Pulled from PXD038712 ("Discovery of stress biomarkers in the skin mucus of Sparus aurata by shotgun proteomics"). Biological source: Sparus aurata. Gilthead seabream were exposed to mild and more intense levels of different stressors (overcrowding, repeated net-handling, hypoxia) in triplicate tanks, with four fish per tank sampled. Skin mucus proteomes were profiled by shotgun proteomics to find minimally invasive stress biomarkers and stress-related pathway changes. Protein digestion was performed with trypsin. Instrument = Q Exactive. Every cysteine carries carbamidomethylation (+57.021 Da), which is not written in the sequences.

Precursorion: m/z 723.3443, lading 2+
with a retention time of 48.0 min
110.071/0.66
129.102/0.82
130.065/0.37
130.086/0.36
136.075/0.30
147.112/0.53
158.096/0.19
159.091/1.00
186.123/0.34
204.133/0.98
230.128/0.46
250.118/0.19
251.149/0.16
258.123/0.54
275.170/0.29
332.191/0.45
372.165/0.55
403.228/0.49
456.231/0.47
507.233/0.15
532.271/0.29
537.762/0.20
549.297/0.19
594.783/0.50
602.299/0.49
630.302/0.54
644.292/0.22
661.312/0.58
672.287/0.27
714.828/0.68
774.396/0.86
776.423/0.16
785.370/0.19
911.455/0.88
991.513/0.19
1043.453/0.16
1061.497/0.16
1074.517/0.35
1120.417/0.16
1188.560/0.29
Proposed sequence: WANYHLEEAGAGK, 99%
Modified residues: none; Elemental formula: C65H92N18O20; Monoisotopic mass: 1444.6735 Da; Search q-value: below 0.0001; From protein: Lymphocyte cytosolic protein 1 (L-plastin) (LCP1, A0A671TQQ4); Protein positions: 267-279; Neutral mass: 1444.674 Da
Peak annotations: 147.112 = y1, 204.133 = y2, 275.170 = y3, 332.191 = y4, 403.228 = y5, 532.271 = y6, 661.312 = y7, 774.396 = y8, 911.455 = y9, 456.231 = y9 2+, 1074.517 = y10, 537.762 = y10 2+, 1188.560 = y11, 594.783 = y11 2+, 630.302 = y12 2+, 258.123 = b2, 372.165 = b3, 672.287 = b5, 785.370 = b6, 1043.453 = b8, 129.102 = y1-H2O, 130.086 = y1-NH3, 186.123 = y2-H2O, 644.292 = y7-NH3, 230.128 = a2, 714.828 = precursor-NH3 2+, 251.149 = internal HL, 110.071 = immonium H, 136.075 = immonium Y, 159.091 = immonium W